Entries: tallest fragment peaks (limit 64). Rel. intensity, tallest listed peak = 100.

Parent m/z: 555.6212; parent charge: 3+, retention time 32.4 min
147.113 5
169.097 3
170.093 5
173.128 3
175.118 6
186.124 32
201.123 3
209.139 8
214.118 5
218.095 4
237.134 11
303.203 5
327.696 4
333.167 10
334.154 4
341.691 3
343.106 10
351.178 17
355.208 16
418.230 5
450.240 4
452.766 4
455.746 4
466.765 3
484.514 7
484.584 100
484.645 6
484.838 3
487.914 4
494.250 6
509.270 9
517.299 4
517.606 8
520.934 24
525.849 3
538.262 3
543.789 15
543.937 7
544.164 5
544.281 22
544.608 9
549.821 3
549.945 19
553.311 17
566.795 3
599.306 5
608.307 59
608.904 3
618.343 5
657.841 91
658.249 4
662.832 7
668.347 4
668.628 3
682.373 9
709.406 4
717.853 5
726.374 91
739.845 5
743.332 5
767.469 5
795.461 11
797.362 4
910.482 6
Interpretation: NVHVEVYDRPSPPR - 99%
Modifications: none
Theoretical neutral mass: 1663.8431 Da
Protein: Titin (Ttn, A2ASS6)
Location: 17278-17291
Protein's organism: Mus musculus
Measured neutral mass: 1663.842 Da
Residues the ladder does not order: Y7-D8, P10-P13
Assignments: 175.118: y1, 186.124: a2, 209.139: internal VH-CO, 214.118: b2, 237.134: internal VH, 333.167: b3-H2O, 334.154: b3-NH3, 351.178: b3, 355.208: y6²⁺, 450.240: b4, 484.584: y12³⁺, 494.250: y8²⁺, 517.606: y13³⁺, 543.789: y9²⁺, 549.945: parent-NH3³⁺, 553.311: y5, 599.306: y10-H2O²⁺, 608.307: y10²⁺, 657.841: y11²⁺, 709.406: y6, 717.853: y12-NH3²⁺, 726.374: y12²⁺

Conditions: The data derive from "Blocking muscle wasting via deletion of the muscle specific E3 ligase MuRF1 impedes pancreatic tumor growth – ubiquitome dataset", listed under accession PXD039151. Source species: Mus musculus. The sample: material: tibialis anterior muscle (pooled); extract: diGly (K-ε-GG) ubiquitin remnant peptide enrichment. For digestion, trypsin was used. MS instrument: Orbitrap Fusion Lumos | fragmentation: HCD.